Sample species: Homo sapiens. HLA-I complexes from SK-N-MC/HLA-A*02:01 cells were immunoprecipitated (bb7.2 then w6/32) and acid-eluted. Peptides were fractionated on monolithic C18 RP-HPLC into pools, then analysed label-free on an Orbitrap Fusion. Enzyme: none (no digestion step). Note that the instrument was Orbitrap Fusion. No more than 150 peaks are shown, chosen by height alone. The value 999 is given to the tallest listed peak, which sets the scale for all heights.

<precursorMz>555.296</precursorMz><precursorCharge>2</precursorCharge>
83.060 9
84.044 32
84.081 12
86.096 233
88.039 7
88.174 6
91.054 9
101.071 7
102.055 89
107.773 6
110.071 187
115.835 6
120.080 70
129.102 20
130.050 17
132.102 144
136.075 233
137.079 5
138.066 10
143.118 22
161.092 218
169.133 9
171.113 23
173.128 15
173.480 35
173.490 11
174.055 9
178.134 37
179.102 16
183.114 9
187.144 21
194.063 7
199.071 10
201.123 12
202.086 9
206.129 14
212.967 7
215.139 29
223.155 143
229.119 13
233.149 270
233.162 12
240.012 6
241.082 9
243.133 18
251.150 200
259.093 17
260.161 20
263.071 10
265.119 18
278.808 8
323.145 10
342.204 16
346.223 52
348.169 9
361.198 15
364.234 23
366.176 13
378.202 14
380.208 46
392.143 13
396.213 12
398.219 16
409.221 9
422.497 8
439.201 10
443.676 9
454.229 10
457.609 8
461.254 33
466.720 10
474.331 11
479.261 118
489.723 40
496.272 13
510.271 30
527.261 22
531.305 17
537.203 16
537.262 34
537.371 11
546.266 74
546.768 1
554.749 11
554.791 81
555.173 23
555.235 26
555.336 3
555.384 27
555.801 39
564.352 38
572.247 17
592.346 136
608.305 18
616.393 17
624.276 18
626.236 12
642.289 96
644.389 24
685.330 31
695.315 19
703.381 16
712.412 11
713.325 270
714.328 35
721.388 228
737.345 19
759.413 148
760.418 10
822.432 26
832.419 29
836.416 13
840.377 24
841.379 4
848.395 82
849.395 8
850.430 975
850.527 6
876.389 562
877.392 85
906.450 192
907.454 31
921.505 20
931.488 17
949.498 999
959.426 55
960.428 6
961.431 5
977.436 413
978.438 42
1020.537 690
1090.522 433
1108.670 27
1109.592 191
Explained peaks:
y2 +AA	161.09
y3 +V	260.16
b2 +HL	251.15
b3 +L	364.23
b4 +D	479.26
b5 +L	592.35
b6 +E	721.39
b6(2+)	361.20
b7 +E	850.43
b8 +V	949.50
b9 +A	1020.54
b3-H2O	346.22
b4-H2O	461.25
b6-H2O	703.38
b7-H2O	832.42
b8-H2O	931.49
a2	223.16
a5	564.35
a7	822.43
a8	921.51
int(VA-CO)	143.12
int(VA)	171.11
int(LD-CO)	201.12
int(LE-CO)	215.14
int(LD)	229.12
int(EE-H2O)	241.08
int(LE)	243.13
int(EE)	259.09
int(LLD)	342.20
imm. E-H2O	84.04
imm. L/I	86.10
imm. D	88.04
imm. E	102.06
imm. H	110.07
What it could be:
1. HLLDLEEVAA	firm
Modified residues: none; Bonds covered: 8 of 9; Taxon: Homo sapiens